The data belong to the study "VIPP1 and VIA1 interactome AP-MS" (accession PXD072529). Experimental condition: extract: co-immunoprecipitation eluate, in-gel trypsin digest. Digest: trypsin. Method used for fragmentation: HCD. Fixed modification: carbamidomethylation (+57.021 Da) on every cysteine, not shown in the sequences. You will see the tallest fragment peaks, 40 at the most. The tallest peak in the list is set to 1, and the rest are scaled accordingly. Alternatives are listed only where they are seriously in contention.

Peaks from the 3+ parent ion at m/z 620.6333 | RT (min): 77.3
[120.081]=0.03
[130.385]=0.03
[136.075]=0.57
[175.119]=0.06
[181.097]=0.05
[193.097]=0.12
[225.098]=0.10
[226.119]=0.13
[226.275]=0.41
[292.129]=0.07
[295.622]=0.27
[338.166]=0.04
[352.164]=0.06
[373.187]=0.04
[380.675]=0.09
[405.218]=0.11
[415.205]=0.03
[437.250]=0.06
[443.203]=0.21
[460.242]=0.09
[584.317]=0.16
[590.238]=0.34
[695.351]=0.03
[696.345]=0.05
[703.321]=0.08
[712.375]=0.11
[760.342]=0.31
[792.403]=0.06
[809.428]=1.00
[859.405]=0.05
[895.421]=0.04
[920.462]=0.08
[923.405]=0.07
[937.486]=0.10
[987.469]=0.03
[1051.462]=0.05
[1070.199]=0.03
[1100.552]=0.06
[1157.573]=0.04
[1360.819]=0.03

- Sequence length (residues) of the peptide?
  15 residues.

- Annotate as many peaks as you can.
  175.119 → y1
437.250 → y3
584.317 → y4
712.375 → y5
809.428 → y6
405.218 → y6++
937.486 → y7
1100.552 → y8
1157.573 → y9
225.098 → b2
443.203 → b4
590.238 → b5
295.622 → b5++
703.321 → b6
352.164 → b6++
760.342 → b7
380.675 → b7++
923.405 → b8
1051.462 → b9
695.351 → y5-NH3
792.403 → y6-NH3
920.462 → y7-NH3
696.345 → b7-CH4SO
859.405 → b8-CH4SO
987.469 → b9-CH4SO
415.205 → a4
226.119 → int(QP)
292.129 → int(YQ)
373.187 → int(PQF)
120.081 → F immonium
136.075 → Y immonium

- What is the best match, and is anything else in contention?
  HSAFM[Oxidation]IGYQPQFYVR
How sure: 0.99

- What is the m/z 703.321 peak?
  m/z 703.321 is assigned as b6, that is, the first 6 residues (HSAFMI), charge 1+.

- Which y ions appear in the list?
  y1, y3, y4, y5, y6, y7, y8 and y9.